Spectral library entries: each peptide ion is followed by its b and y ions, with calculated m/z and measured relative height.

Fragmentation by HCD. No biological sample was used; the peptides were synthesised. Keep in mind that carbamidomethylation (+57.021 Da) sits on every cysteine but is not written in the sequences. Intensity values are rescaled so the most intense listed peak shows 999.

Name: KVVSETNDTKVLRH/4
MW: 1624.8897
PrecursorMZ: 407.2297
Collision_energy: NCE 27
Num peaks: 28
156.077 230 y1
228.171 100 b2
251.829 30 y6(3+)
262.669 50 y4(2+)
290.171 20 y7(3+)
312.178 100 y2
322.684 10 b6(2+)
326.716 70 y5(2+)
327.239 340 b3
328.186 50 y8(3+)
361.868 120 y9(3+)
377.240 559 y6(2+)
414.271 260 b4
425.262 270 y3
433.893 10 y11(3+)
434.754 539 y7(2+)
490.947 30 b13(3+)
491.775 999 y8(2+)
524.330 360 y4
542.299 979 y9(2+)
543.314 460 b5
606.820 130 y10(2+)
644.361 40 b6
650.336 170 y11(2+)
652.425 80 y5
699.870 10 y12(2+)
753.473 70 y6
868.500 30 y7

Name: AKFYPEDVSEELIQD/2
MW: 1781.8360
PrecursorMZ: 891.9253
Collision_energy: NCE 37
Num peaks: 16
134.045 649 y1
200.139 300 b2
262.103 999 y2
347.208 250 b3
375.187 75 y3
510.271 475 b4
736.366 125 b6
833.389 50 y7
851.393 225 b7
856.407 50 y14(2+)
932.457 100 y8
950.462 225 b8
1037.494 100 b9
1166.536 200 b10
1295.579 450 b11
1408.663 125 b12

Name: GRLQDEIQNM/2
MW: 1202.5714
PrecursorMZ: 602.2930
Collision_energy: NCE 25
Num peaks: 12
150.058 120 y1
264.101 470 y2
392.160 180 y3
406.717 70 b7(2+)
455.272 100 b4
470.746 190 b8(2+)
505.244 60 y4
527.767 170 b9(2+)
699.342 340 b6
812.426 679 b7
940.485 999 b8
1054.528 130 b9

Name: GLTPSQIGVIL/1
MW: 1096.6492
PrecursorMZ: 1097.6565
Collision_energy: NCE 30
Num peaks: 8
171.113 156 b2
245.186 187 y2
584.304 406 b6
697.388 749 b7
754.409 437 b8
826.503 812 y8
853.478 999 b9
966.562 281 b10

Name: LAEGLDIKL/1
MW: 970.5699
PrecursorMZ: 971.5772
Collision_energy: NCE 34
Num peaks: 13
185.128 639 b2
260.197 709 y2
314.171 360 b3
371.193 440 b4
373.281 490 y3
484.277 210 b5
488.308 210 y4
599.304 999 b6
658.413 160 y6
712.388 120 b7
787.456 100 y7
840.483 440 b8
858.493 160 y8

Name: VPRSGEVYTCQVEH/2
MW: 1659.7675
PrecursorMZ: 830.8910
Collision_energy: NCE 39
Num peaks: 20
156.077 999 y1
197.128 10 b2
285.119 160 y2
353.230 50 b3
384.188 50 y3
440.262 20 b4
444.732 20 b8(2+)
495.256 20 b9(2+)
497.283 20 b5
512.246 10 y4
626.326 280 b6
672.277 10 y5
725.394 200 b7
773.325 20 y6
888.457 140 b8
989.505 100 b9
1149.536 70 b10
1277.594 100 b11
1376.663 20 b12
1505.705 50 b13

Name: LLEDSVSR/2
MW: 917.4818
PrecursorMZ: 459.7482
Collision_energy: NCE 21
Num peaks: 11
227.175 450 b2
262.151 40 y2
346.664 20 y6(2+)
356.218 50 b3
361.219 20 y3
403.206 60 y7(2+)
448.251 70 y4
471.245 20 b4
563.278 190 y5
692.321 999 y6
805.405 130 y7

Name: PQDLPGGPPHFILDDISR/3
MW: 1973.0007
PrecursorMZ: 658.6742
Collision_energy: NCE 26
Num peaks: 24
175.119 44 y1
226.119 176 b2
341.146 206 b3
375.235 103 y3
454.230 235 b4
490.262 44 y4
498.749 118 b10(2+)
558.296 44 y9(2+)
572.283 59 b11(2+)
605.289 59 y5
628.825 59 b12(2+)
655.349 147 y11(2+)
665.325 44 b7
683.859 59 y12(2+)
712.370 88 y13(2+)
718.373 88 y6
760.896 999 y14(2+)
800.394 29 b15(2+)
817.438 176 y15(2+)
831.457 118 y7
874.952 338 y16(2+)
938.981 73 y17(2+)
978.525 103 y8
1212.637 15 y10

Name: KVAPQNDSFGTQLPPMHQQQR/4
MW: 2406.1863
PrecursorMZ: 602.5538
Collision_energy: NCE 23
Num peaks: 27
299.208 210 b3
341.171 70 y8(3+)
377.198 18 b7(2+)
420.714 70 b8(2+)
462.727 53 y7(2+)
494.248 18 b9(2+)
511.253 999 y8(2+)
522.759 70 b10(2+)
523.265 88 y13(3+)
567.795 333 y9(2+)
573.283 123 b11(2+)
631.825 158 y10(2+)
637.312 70 b12(2+)
682.349 175 y11(2+)
693.854 123 b13(2+)
702.346 70 b19(3+)
703.669 88 y18(3+)
710.859 403 y12(2+)
753.389 53 b7
784.394 175 y13(2+)
827.910 70 y14(2+)
840.421 140 b8
924.447 18 y7
942.445 18 y16(2+)
987.489 70 b9
1021.500 88 y8
1044.511 70 b10

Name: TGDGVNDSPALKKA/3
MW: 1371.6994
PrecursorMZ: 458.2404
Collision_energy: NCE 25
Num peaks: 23
159.076 397 b2
218.150 114 y2
274.103 182 b3
314.213 272 y6(2+)
331.125 45 b4
346.245 91 y3
357.729 170 y7(2+)
415.243 57 y8(2+)
430.193 79 b5
459.329 57 y4
472.264 431 y9(2+)
521.798 125 y10(2+)
530.366 57 y5
544.236 23 b6
550.309 534 y11(2+)
607.822 976 y12(2+)
627.419 329 y6
636.333 999 y13(2+)
659.263 125 b7
714.451 102 y7
746.295 23 b8
829.478 57 y8
943.521 114 y9

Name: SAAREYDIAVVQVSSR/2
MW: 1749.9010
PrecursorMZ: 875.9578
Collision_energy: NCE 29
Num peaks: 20
159.076 71 b2
175.119 143 y1
262.151 71 y2
386.215 107 b4
489.238 71 b9(2+)
538.772 71 b10(2+)
576.310 107 y5
675.378 71 y6
793.348 928 b7
845.484 214 y8
906.432 143 b8
958.568 999 y9
977.469 107 b9
1073.595 143 y10
1076.537 107 b10
1175.605 143 b11
1236.658 143 y11
1303.664 107 b12
1365.701 178 y12
1576.797 71 b15

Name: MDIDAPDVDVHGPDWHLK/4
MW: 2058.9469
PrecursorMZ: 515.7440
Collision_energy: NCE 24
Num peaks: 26
147.113 20 y1
247.075 230 b2
260.197 20 y2
292.171 40 y4(2+)
360.159 50 b3
363.526 20 y9(3+)
397.256 10 y3
426.722 30 y7(2+)
434.891 80 y11(3+)
475.186 170 b4
495.251 80 y8(2+)
505.584 999 y13(3+)
529.263 80 y14(3+)
544.785 150 y9(2+)
546.223 310 b5
583.335 50 y4
602.299 360 y10(2+)
605.300 60 y16(3+)
651.833 300 y11(2+)
709.347 430 y12(2+)
757.873 410 y13(2+)
793.392 100 y14(2+)
795.415 20 y6
850.905 210 y15(2+)
852.436 110 y7
989.495 30 y8